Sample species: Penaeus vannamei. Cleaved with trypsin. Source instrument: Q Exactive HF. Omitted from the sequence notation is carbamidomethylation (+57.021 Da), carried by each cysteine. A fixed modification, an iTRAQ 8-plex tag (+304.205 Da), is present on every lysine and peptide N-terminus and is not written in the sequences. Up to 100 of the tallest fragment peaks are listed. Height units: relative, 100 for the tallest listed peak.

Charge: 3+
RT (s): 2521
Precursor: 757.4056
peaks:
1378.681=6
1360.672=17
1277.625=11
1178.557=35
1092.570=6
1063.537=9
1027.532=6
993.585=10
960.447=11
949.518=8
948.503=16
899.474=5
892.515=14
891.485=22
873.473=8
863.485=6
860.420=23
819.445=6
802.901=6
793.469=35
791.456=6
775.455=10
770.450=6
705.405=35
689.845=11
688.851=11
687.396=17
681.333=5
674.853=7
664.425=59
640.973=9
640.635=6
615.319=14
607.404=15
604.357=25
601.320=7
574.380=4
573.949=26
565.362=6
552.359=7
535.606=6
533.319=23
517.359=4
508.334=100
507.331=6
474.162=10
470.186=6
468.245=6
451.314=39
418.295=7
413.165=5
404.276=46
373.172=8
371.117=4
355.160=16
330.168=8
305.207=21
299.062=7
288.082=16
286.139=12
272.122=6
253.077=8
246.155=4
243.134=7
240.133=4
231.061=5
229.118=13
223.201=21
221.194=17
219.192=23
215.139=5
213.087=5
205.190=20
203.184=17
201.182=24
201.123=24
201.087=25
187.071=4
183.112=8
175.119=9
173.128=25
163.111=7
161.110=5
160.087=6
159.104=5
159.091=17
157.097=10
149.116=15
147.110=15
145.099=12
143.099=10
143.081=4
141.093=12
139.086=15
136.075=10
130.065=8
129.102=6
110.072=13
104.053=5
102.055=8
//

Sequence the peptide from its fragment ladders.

Neutral precursor mass: 2269.195 Da, from m/z 757.4056 at charge 3+.

Reading the y ions from the C-terminus, with water plus a proton (19.018) as the start:
y1 451.314: +432.296 = K(+304.21)
y2 508.334: +57.020 = G
y3 607.404: +99.070 = V
y4 664.425: +57.021 = G
y5 793.469: +129.044 = E
y7 993.585: +200.116 = a gap that may be L/I + S, or T + V (this step gives no order)
Between the last y ion and the whole peptide (MH+): 1276.62 = a stretch that the mass alone does not identify

With a proton (1.007) as the starting point, the b ladder from the N-terminus reads:
b1 404.276: +403.269 = V with the terminal +304.21
b2 533.319: +129.043 = E
b3 604.357: +71.038 = A
b4 705.405: +101.048 = T
b5 891.485: +186.080 = W
b6 948.503: +57.018 = G
b7 1063.537: +115.034 = tentatively D
b8 1178.557: +115.020 = D
b9 1277.625: +99.068 = V
b10 1378.681: +101.056 = T

From b 1378.681, y 793.469 and the neutral mass: 99.06 = V

Combined: VEATWG[115.034]DVTVEGVGK. These steps give only the mass of each gap.

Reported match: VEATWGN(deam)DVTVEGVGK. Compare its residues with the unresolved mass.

The gap of 115.034 is N(deam), calculated 115.027.
Peptide mass: 2269.205 Da (calculated).

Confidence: 98%
Marked peaks: 451.314: y1; 508.334: y2; 607.404: y3; 664.425: y4; 793.469: y5; 993.585: y7; 404.276: b1; 533.319: b2; 604.357: b3; 705.405: b4; 891.485: b5; 948.503: b6; 1063.537: b7; 1178.557: b8; 1277.625: b9; 1378.681: b10; 246.155: y2-NH3²⁺; 775.455: y5-H2O; 687.396: b4-H2O; 873.473: b5-H2O; 1360.672: b10-H2O; 863.485: a5; 129.102: int GV-CO; 157.097: int GV; 173.128: int VT-CO; 183.112: int VT-H2O; 187.071: int EG; 201.087: int EA; 201.123: int VT; 229.118: int VE; 231.061: int N(deam)D; 286.139: int VEG; 288.082: int GN(deam)D; 474.162: int WGN(deam)D; 102.055: immonium E; 159.091: immonium W